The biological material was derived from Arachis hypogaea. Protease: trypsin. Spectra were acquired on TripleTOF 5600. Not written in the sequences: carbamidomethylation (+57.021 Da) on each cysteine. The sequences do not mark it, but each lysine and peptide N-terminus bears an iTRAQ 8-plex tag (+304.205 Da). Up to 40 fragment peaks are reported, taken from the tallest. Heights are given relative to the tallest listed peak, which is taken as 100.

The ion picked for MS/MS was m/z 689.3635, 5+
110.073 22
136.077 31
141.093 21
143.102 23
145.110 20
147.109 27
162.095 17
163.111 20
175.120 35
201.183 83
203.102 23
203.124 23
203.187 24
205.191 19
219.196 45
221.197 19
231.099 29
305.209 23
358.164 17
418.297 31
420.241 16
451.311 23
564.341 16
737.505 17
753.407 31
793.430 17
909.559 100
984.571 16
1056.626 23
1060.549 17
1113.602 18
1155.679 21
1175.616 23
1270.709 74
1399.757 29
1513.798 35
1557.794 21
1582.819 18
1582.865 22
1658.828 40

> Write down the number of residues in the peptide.
Residue count: 22.

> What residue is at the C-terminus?
It is arginine (R).

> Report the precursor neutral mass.
The expression (m/z − 1.00728) × 5 evaluates to 3441.781 Da.

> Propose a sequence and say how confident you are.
{"KGDFVDENSAITESDLEETFKR": 0.99}

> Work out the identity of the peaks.
175.120 y1 +R | 984.571 y5 | 1113.602 y6 +E | 1557.794 y10 | 1658.828 y11 +T | 737.505 b1 +K | 909.559 b3 +GD | 1056.626 b4 +F | 1155.679 b5 +V | 1270.709 b6 +D | 1399.757 b7 +E | 1513.798 b8 +N | 1582.819 b9-H2O | 305.209 intact tag

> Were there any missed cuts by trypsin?
After K1 and K21; 2 in total.

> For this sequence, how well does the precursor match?
The mass error is -6.4 ppm, as the calculated m/z is 689.3679.

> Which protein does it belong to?
phosphoenolpyruvate carboxylase (PEPC3, C9W979), residues 124 to 145; the same sequence is also encoded elsewhere (other genes: 3).